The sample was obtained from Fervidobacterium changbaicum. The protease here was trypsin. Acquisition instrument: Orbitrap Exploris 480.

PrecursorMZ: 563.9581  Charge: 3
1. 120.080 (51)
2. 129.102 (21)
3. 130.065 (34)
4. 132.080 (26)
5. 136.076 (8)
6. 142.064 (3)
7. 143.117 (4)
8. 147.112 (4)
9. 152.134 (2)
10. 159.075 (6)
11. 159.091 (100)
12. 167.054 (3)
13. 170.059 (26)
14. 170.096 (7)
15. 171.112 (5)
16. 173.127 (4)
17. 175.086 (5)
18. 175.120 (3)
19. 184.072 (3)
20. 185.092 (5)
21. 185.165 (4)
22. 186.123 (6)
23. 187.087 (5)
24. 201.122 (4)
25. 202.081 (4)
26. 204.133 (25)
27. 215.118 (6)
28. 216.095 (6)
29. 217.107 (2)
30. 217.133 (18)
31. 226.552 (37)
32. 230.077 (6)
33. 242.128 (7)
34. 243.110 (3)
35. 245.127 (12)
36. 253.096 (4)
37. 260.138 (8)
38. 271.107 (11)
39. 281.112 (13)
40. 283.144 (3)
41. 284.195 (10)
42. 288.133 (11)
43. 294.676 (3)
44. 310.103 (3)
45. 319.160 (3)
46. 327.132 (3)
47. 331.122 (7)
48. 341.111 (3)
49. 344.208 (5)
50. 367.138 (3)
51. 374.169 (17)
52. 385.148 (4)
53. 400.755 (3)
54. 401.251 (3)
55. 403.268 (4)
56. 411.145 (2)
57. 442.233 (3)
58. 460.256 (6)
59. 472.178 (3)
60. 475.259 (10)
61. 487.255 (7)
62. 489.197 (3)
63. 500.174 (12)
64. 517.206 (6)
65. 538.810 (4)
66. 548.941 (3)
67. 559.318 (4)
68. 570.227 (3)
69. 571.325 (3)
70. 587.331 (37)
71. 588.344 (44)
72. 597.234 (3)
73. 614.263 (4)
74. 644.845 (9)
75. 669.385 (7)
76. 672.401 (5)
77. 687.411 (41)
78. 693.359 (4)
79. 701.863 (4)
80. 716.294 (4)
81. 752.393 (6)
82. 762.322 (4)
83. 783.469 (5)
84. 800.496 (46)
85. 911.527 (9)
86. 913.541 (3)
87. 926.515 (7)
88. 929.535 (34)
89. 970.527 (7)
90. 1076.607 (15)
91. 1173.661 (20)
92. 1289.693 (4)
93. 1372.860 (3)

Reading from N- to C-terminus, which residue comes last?
Lysine, i.e. K.

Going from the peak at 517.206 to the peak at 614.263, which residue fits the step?
The gap amounts to 97.057; the matching residue is proline (P) at residue mass 97.053.

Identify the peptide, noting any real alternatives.
WTNDPFELVIRDGK
Chance of being right: 99%
Runners-up: none close

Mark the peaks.
mz,ion
147.112,y1
204.133,y2
319.160,y3
475.259,y4
588.344,y5
294.676,y5^2
687.411,y6
344.208,y6^2
800.496,y7
400.755,y7^2
929.535,y8
1076.607,y9
538.810,y9^2
1173.661,y10
587.331,y10^2
644.845,y11^2
701.863,y12^2
752.393,y13^2
288.133,b2
517.206,b4
614.263,b5
129.102,y1-H2O
186.123,y2-H2O
571.325,y5-NH3
783.469,y7-NH3
911.527,y8-H2O
693.359,y12-NH3^2
385.148,b3-NH3
500.174,b4-NH3
597.234,b5-NH3
260.138,a2
202.081,int(ND-CO)
216.095,int(TN)
217.133,int(PF-CO)
230.077,int(ND)
245.127,int(PF)
327.132,int(NDP)
331.122,int(TND)
374.169,int(PFE)
487.255,int(PFEL)
489.197,int(DPFE)
120.080,Imm-F
159.091,Imm-W

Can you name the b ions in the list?
b2, b4 and b5.

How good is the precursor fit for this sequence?
m/z (calc) = 563.9580; error = +0.1 ppm.